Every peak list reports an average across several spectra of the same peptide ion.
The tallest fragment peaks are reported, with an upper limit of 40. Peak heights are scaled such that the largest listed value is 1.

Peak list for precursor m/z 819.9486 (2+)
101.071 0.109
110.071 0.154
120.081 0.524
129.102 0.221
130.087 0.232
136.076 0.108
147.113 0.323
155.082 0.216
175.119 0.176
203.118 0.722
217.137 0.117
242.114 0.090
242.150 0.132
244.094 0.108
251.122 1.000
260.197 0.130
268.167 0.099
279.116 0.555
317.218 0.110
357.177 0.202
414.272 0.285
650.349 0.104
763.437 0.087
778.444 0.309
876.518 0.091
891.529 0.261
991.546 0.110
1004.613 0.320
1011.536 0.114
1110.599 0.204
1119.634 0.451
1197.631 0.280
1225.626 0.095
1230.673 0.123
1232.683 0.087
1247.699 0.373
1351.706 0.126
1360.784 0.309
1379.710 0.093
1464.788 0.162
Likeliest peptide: FMLQDLLGVVSPGLK and a sodium ion in place of a proton (+21.982 Da), position not fixed by the fragments
Conf.: 99%
From protein: Peptide transporter CstA (cstA, P15078); Location: 496-510
Fragment annotation:
101.07,immonium Q
120.08,immonium F
129.10,y1-H2O
130.09,y1-NH3
147.11,y1
155.08,internal-PG
242.11,internal-SPG
242.15,internal-LQ
251.12,a2
260.20,y2
268.17,internal-PGL
279.12,b2
317.22,y3
414.27,y4
1119.63,y11
1197.63,a11
1225.63,b11
1230.67,y12-NH3
1247.70,y12
1351.71,a13
1360.78,y13
1379.71,b13

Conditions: The sample under study is from Escherichia coli. For these spectra the fragmentation method was HCD.